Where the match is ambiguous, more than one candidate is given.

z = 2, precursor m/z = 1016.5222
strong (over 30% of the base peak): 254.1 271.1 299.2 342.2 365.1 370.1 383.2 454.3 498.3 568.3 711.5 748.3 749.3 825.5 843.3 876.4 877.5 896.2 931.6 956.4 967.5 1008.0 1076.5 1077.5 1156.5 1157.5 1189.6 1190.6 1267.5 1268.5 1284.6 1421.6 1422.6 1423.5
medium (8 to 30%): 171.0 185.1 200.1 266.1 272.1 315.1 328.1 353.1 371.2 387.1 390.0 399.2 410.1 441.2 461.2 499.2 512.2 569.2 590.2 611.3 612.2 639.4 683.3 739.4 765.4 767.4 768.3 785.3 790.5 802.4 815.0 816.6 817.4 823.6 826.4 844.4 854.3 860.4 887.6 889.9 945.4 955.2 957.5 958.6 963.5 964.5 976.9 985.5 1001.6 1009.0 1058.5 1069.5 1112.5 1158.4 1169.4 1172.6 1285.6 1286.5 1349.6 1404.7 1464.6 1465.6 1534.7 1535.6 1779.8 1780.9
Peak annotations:
- 254.1: y2 +VK[Label:13C(6)15N(2)]
- 383.2: y3 +E
- 454.3: y4 +A
- 568.3: y5 +N
- 683.3: y6 +D
- 843.3: y7 +C[Carbamidomethyl]
- 956.4: y8 +L
- 1069.5: y9 +L
- 1156.5: y10 +S
- 1284.6: y11 +Q
- 1421.6: y12 +H
- 711.5: y12 2+
- 1534.7: y13 +I
- 896.2: y16 2+ +GAQ
- 931.6: y17 2+ +A
- 171.0: b2 +VA
- 299.2: b4 +AG
- 370.1: b5 +A
- 498.3: b6 +Q
- 611.3: b7 +I
- 748.3: b8 +H
- 876.4: b9 +Q
- 963.5: b10 +S
- 1076.5: b11 +L
- 1189.6: b12 +L
- 1349.6: b13 +C[Carbamidomethyl]
- 1464.6: b14 +D
- 825.5: b16 2+ +NA
- 889.9: b17 2+ +E
- 945.4: b10-H2O
- 1058.5: b11-H2O
- 1172.6: b12-NH3
- 342.2: a5
- 499.2: b6 iso1
- 844.4: y7 iso1
- 957.5: y8 iso1
- 964.5: b10 iso1
- 1077.5: b11 iso1
- 1157.5: y10 iso1
- 1285.6: y11 iso1
- 1422.6: y12 iso1
- 1465.6: b14 iso1
- 1535.6: y13 iso1
Possible sequences:
1. VAAGAQIHQSLLC[Carbamidomethyl]DNAEVK[Label:13C(6)15N(2)]	high
PTMs: carbamidomethylation on C13 and a heavy SILAC label on K19
Chemical formula: C79[13C]6H142N24[15N]2O29S
Error: -0.0 ppm
Bond coverage: 16 of 18
Protein: Translation initiation factor eIF2B subunit epsilon (EIF2B5, Q13144)
Position in protein: 402-420
Organism: Homo sapiens
Observed mass: 2031.030 Da
Stretches of unproven order: V1-A2, V18-K19

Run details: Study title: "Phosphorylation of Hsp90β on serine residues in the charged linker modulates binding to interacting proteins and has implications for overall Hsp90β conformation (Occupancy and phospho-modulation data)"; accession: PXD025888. Organism of origin: Homo sapiens. Measured on Orbitrap Fusion. Fragment tolerance: 0.5 m/z.